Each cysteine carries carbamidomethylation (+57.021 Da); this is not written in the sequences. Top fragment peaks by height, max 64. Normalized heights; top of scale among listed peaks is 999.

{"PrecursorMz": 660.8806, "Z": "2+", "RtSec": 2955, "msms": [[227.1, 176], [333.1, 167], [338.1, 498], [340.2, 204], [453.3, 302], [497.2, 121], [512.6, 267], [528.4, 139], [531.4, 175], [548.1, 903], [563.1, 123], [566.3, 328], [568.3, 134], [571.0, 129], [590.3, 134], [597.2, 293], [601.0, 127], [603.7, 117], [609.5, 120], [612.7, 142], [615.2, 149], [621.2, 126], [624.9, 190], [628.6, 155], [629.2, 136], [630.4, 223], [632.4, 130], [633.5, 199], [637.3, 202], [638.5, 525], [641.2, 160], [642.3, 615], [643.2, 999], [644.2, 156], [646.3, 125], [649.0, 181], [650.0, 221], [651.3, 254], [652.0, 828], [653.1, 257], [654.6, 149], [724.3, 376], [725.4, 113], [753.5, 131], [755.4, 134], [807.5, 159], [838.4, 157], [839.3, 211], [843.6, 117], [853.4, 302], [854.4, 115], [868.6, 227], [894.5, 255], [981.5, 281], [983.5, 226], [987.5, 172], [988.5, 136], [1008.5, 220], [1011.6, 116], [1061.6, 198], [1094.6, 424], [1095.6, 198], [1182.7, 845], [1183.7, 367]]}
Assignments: 338.1 = y2 +YR, 981.5 = y8, 1094.6 = y9 +L, 548.1 = y9++, 227.1 = b2 +IL, 340.2 = b3 +L, 983.5 = b9, 453.3 = y3 or b4, 868.6 = b8 or y7, 652.0 = precursor-H2O++, 1095.6 = y9 iso1
Candidate: ILLISKAEDYR
Estimated confidence: 0.98
Monoisotopic mass: 1319.7449 Da; Precursor error: +1.3 ppm; Cleavages seen: 3 of 10; Protein: Insulin-like growth factor 1 receptor (IGF1R, P08069); Protein's organism: Homo sapiens; Specificity: one end was not made by the enzyme

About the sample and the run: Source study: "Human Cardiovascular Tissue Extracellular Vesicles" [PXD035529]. Sample conditions: organism: Homo sapiens; material: aortic valve tissue extracellular vesicles. The digest was prepared with trypsin. The instrument was Orbitrap Fusion Lumos, and the fragmentation method was CID. Low-resolution MS/MS; allow 0.5 m/z on fragment masses.